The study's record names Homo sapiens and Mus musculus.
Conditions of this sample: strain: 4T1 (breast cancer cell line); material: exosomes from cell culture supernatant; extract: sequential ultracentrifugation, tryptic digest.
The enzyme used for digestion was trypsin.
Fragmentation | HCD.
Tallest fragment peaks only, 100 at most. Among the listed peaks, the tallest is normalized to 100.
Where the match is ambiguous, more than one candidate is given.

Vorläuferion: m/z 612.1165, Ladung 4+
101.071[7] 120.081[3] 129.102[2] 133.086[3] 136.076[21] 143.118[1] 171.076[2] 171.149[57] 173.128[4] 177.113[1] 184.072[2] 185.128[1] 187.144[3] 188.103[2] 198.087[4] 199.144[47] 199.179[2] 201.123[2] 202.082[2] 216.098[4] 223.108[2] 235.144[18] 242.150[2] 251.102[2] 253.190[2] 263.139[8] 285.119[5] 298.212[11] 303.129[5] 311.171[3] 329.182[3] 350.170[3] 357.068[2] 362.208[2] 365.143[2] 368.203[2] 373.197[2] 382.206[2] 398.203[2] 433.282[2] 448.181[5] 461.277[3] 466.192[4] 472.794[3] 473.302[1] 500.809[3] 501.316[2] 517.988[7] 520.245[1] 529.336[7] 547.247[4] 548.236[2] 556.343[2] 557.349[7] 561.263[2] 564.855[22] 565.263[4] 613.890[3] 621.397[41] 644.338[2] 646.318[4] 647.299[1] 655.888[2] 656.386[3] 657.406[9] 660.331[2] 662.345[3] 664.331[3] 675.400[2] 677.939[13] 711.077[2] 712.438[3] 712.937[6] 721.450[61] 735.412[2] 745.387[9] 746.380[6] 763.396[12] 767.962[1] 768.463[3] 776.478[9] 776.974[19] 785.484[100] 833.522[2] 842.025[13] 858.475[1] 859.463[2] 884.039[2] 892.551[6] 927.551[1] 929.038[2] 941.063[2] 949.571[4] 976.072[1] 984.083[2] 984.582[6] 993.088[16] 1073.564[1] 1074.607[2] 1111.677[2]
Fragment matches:
675.400: y(6)
472.794: y(8)(2+)
529.336: y(9)(2+)
564.855: y(10)(2+)
621.397: y(11)(2+)
677.939: y(12)(2+)
721.450: y(13)(2+)
785.484: y(14)(2+)
842.025: y(15)(2+)
892.551: y(16)(2+)
949.571: y(17)(2+)
993.088: y(18)(2+)
199.144: b(2)
298.212: b(3)
461.277: b(4)
662.345: b(6)
763.396: b(7)
129.102: y(1)-H2O
927.551: y(8)-NH3
1111.677: y(10)-NH3
556.343: y(10)-NH3(2+)
712.937: y(13)-NH3(2+)
776.478: y(14)-H2O(2+)
776.974: y(14)-NH3(2+)
884.039: y(16)-NH3(2+)
941.063: y(17)-NH3(2+)
984.083: y(18)-H2O(2+)
984.582: y(18)-NH3(2+)
644.338: b(6)-H2O
745.387: b(7)-H2O
858.475: b(8)-H2O
1073.564: b(10)-H2O
171.149: a(2)
433.282: a(4)
173.128: internal-SI-CO
184.072: internal-SN-H2O
185.128: internal-IA
188.103: internal-NT-CO
198.087: internal-NT-H2O
201.123: internal-SI
202.082: internal-SN
216.098: internal-NT
223.108: internal-YS-CO
235.144: internal-VY-CO
242.150: internal-IQ
251.102: internal-YS
263.139: internal-VY
285.119: internal-SNT-H2O
303.129: internal-SNT
311.171: internal-NTI-H2O
329.182: internal-NTI
350.170: internal-VYS
362.208: internal-VVY
365.143: internal-YSN
466.192: internal-YSNT
101.071: imm(Q)
136.076: imm(Y)
Rank 1: VVVYSNTIQSIIAIIRAMGRLK
Chance of being right: 99%
Molecular formula: C110H193N31O29S
Calculated monoisotopic mass: 2444.4301 Da
Intensity explained: 83%
Precursor neutral mass: 2444.437 Da